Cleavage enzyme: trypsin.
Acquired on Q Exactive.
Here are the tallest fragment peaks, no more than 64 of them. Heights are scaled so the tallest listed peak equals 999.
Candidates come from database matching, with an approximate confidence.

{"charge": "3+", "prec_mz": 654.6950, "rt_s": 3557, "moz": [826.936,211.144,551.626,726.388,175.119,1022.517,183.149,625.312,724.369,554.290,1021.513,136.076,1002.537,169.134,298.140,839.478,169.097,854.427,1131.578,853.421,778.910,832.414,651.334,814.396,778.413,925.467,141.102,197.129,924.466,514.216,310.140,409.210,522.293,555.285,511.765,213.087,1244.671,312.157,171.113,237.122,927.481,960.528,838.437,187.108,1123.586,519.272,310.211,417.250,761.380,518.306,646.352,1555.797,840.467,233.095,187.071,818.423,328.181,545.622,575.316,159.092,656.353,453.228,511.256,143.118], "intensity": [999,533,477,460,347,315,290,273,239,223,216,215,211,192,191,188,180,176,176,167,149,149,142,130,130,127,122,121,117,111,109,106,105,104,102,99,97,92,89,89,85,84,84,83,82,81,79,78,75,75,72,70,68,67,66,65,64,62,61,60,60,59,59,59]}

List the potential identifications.
LPVPPDVLEYIATHIER [0.99]

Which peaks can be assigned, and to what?
Y immonium 136.076
internal PV-CO 169.134
y1 175.119
a2 183.149
internal PV 197.129
b2 211.144
internal PD 213.087
internal PPD 310.140
b3 310.211
internal PDV 312.157
y5++ 328.181
internal VPPD 409.210
y3 417.250
internal PPDVL 522.293
y14+++ 551.626
internal PPDVLE 651.334
y6 726.388
y13++ 778.413
y13++ iso1 778.910
y14-NH3++ 818.423
y14++ 826.936
y7 839.478
b9 960.528
y8 1002.537
b10 1123.586
y9 1131.578
y10 1244.671
y13 1555.797